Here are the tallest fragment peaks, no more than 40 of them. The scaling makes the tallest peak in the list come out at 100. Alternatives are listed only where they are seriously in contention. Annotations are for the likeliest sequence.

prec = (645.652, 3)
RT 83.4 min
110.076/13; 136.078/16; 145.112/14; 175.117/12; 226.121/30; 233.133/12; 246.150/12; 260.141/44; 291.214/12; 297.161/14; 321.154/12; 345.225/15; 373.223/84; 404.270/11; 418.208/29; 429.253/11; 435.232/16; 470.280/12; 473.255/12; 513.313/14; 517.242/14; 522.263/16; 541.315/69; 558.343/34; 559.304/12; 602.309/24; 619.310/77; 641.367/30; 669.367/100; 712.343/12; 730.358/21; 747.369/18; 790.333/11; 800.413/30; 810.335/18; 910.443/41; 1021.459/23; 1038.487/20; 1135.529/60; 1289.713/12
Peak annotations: 136.078 -> Imm-Y | 175.117 -> y(1) | 260.141 -> b(1) | 321.154 -> y(2)-NH3 | 345.225 -> a(2) | 373.223 -> b(2) | 418.208 -> y(3)-NH3 | 435.232 -> y(3) | 470.280 -> b(3) | 513.313 -> a(4) | 517.242 -> internal PQYQ | 522.263 -> y(4) | 541.315 -> b(4) | 619.310 -> y(5) | 669.367 -> b(5) | 730.358 -> y(6)-NH3 | 747.369 -> y(6) | 800.413 -> b(6) | 910.443 -> y(7) | 1021.459 -> y(8)-NH3 | 1038.487 -> y(8)
Best candidate: [iTRAQ4plex]-DLPAQMPQYQPSPYR [firm, 99%]
Elemental formula: C84[13C]3H131N22[15N]O25S | Protein's organism: Acidithiobacillus ferrooxidans

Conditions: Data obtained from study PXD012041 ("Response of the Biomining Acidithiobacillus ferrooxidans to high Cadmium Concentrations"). The biological source of the sample is Acidithiobacillus ferrooxidans ATCC 53993. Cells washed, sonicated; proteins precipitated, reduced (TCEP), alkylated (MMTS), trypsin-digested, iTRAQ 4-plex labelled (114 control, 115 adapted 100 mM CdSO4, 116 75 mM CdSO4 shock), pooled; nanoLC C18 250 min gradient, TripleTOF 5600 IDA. Conditions of this sample: strain: ATCC 53993; material: cells; itraq mix: control (114), adapted to 100 mM CdSO4 (115), 60 min shock in 75 mM CdSO4 (116). The digesting enzyme was trypsin. These spectra were measured on TripleTOF 5600.